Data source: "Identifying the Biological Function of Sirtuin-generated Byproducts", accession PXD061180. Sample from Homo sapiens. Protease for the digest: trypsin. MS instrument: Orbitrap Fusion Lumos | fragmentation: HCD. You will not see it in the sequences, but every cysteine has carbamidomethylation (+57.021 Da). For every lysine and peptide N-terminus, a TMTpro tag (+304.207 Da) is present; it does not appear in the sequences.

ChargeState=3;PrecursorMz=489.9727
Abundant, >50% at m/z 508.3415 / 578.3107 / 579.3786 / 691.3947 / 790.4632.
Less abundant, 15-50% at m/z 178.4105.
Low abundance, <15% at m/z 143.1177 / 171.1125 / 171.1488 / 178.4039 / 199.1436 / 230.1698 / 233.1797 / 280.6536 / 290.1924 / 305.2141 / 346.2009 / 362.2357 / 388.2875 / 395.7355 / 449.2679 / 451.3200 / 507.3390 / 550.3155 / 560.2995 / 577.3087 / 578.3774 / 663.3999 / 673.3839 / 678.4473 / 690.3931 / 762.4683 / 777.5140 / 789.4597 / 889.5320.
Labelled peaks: 451.32 -> y1, 508.34 -> y2, 579.38 -> y3, 290.19 -> y3²⁺, 678.45 -> y4, 777.51 -> y5, 362.24 -> b1, 449.27 -> b2, 578.31 -> b3, 691.39 -> b4, 790.46 -> b5, 889.53 -> b6, 560.30 -> b3-H2O, 673.38 -> b4-H2O, 550.32 -> a3, 663.40 -> a4, 762.47 -> a5, 143.12 -> VA-CO internal, 171.11 -> VA internal, 171.15 -> VV-CO internal, 199.14 -> VV internal, 305.21 -> tag ion
Sequence: GSELVVAGK
Est. probability: 60%
Other candidates: GSEIVVAGK (prob. 40%)
Leucine and isoleucine cannot be told apart here.
Precursor neutral mass: 1466.896 Da